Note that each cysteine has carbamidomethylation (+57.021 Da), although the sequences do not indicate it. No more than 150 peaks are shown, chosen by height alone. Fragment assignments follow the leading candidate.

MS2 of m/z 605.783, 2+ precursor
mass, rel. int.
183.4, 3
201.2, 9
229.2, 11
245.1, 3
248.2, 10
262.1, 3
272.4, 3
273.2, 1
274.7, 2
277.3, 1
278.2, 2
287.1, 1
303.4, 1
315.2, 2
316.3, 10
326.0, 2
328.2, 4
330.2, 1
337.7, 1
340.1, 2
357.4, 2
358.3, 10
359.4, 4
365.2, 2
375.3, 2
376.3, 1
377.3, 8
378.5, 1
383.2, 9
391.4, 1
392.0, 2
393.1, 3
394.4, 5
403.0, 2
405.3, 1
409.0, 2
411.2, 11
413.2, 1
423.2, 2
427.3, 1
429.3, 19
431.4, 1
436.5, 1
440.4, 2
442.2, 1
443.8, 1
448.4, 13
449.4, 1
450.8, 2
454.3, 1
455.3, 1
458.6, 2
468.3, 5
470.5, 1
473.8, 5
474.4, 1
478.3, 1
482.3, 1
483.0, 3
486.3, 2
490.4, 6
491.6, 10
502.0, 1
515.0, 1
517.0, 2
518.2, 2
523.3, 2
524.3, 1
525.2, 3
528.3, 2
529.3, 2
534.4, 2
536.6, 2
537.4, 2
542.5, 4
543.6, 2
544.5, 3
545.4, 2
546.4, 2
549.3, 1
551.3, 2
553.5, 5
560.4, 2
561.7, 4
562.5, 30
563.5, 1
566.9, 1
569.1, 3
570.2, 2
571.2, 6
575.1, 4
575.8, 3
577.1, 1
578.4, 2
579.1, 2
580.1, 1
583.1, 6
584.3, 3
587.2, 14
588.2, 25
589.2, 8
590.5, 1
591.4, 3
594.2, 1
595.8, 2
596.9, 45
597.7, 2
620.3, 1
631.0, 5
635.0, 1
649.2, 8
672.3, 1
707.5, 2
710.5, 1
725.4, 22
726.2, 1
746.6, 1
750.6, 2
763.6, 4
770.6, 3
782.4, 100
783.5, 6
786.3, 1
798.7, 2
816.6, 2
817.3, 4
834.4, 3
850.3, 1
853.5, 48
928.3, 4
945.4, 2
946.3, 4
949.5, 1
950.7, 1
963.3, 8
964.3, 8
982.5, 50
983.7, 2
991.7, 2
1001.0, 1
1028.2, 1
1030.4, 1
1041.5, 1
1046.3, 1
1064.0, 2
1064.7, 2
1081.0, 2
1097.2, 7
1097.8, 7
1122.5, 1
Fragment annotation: 248.2 y2 | 377.3 y3 | 448.4 y4 | 562.5 y5 | 725.4 y6 | 782.4 y7 | 853.5 y8 | 982.5 y9 | 491.6 y9(2+) | 229.2 b2 | 358.3 b3 | 429.3 b4 | 486.3 b5 | 763.6 b7 | 834.4 b8 | 963.3 b9 | 1064.7 b10 | 544.5 y5-18 | 707.5 y6-18 | 411.2 b4-18 | 468.3 b5-18 | 201.2 a2 | 596.9 prec-18(2+) | 378.5 y3 13C | 449.4 y4 13C | 563.5 y5 13C | 726.2 y6 13C | 783.5 y7 13C | 983.7 y9 13C
Possible sequences:
1. IDEAGYNAETK	99%
Modifications: none
Formula: C51H79N13O21
Share of listed intensity explained: 57%
Cleavages seen: 9 of 10

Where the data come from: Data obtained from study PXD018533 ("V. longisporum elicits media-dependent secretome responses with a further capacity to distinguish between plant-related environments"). Origin (species): Verticillium longisporum. Sample details: strain: Vl43; material: culture supernatant (exoproteome); medium: simulated xylem medium; time: 4 days in test medium after 4 days pre-culture. The enzyme used for digestion was trypsin. The instrument was LTQ Orbitrap Velos, and the fragmentation method was CID. Expect fragment mass errors of up to 0.5 m/z.